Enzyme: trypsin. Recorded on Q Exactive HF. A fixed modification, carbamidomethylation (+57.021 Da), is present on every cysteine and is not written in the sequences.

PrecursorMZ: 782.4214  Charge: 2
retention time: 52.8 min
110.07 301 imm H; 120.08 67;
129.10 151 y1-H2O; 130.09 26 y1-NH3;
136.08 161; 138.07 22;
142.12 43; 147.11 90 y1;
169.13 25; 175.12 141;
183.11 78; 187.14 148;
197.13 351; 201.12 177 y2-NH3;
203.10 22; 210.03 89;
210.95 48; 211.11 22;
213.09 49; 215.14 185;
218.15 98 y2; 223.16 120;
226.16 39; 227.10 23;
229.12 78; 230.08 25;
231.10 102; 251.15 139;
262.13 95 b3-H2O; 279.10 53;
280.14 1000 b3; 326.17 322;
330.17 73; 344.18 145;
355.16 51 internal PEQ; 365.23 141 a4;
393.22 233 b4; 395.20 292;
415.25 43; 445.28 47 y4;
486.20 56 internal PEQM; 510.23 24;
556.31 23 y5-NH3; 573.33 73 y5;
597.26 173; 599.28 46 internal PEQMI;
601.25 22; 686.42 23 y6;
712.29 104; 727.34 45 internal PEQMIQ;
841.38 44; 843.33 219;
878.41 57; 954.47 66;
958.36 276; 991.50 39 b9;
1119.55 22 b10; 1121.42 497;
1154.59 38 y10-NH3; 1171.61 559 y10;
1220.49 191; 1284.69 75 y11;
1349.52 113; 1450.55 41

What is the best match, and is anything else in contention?
AAHLPEQMIQNIAK, 99%

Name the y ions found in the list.
y1, y2, y4, y5, y6, y10 and y11.

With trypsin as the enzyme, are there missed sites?
None.

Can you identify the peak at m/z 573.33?
Peak at m/z 573.33, assigned y5: the last 5 residues (QNIAK), charge 1+.

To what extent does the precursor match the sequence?
Calculated m/z: 782.4192; error: +2.8 ppm.